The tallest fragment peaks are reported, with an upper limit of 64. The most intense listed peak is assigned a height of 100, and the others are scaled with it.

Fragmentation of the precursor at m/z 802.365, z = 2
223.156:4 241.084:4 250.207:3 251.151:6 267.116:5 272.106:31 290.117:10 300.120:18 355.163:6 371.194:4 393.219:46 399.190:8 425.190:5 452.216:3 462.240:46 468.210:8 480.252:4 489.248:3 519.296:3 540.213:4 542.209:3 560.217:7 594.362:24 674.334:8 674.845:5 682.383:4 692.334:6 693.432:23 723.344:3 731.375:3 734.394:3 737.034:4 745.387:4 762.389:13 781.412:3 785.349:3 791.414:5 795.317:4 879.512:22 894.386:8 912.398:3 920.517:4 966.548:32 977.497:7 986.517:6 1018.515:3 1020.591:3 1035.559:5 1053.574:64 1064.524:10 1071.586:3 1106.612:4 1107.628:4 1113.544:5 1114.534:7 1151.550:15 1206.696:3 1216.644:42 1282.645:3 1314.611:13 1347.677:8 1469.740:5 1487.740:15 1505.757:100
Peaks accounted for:
272.106	b3-H2O
290.117	b3
393.219	y3
462.240	y4-H3PO4
489.248	y7++
540.213	b5
542.209	y4-H2O
560.217	y4
594.362	y5-H3PO4
674.334	y5-H2O
692.334	y5
693.432	y6-H3PO4
723.344	y11++
791.414	y6
795.317	b7-H2O
879.512	y7-H3PO4
894.386	b8-H2O
912.398	b8
966.548	y8-H3PO4
977.497	y7
1053.574	y9-H3PO4
1064.524	y8
1113.544	b10-H3PO4
1151.550	y9
1216.644	y10-H3PO4
1314.611	y10
1347.677	y11-H3PO4
Likeliest peptide: GTMYSSWVK(+4)S(ph)PDR(+6)
Match confidence: near certain
Modifications: a SILAC label on K9, phosphorylation on S10 and a heavy SILAC label on R13; Chemical formula: C60[13C]6H97[2H]4N18O24PS; Intensity explained: 61%; Bonds covered: 9 of 12; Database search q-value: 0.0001; Protein: Inactive histone-lysine N-methyltransferase 2E (KMT2E, Q8IZD2); Measured neutral mass: 1602.715 Da

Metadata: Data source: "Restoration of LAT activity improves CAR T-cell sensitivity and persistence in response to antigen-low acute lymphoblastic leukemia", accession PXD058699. Sample: Homo sapiens. Proteins were subjected to digestion with trypsin. Spectrometer: Q Exactive HF-X. Note that fragments of known charge are reported as if singly charged.